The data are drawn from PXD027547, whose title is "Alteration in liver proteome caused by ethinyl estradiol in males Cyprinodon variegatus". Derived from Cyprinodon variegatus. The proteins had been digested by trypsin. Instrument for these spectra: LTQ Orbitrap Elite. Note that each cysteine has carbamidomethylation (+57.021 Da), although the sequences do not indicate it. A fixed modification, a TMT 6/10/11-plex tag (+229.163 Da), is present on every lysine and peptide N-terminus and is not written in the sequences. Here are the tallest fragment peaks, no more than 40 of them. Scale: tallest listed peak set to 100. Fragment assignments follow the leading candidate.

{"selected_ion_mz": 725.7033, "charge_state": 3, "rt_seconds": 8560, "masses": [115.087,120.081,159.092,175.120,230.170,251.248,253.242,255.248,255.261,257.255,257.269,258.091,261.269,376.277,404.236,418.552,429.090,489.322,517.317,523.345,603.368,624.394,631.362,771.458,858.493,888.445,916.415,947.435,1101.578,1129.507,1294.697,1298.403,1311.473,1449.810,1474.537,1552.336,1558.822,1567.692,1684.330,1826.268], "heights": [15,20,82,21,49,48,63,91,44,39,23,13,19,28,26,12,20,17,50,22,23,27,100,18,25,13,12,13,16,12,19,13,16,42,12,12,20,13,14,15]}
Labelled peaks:
  376.277 y1 +K
  523.345 y2 +F
  624.394 y3 +T
  771.458 y4 +F
  858.493 y5 +S
  1101.578 y7 +NE
  404.236 b2 +SS
  517.317 b3 +L
  631.362 b4 +N
  888.445 b6 +PC
  489.322 a3
  603.368 a4
  120.081 Imm-F
  159.092 Imm-W
  230.170 cleaved tag
Candidate: SSLNPCWNESFTFK
Match confidence: almost certain
Modifications: only the fixed ones; Explained intensity: 45%; Bond coverage: 10 of 13; From protein: Protein kinase C (A0A3Q2DBV7); Residues: 215-228; Observed mass: 2174.088 Da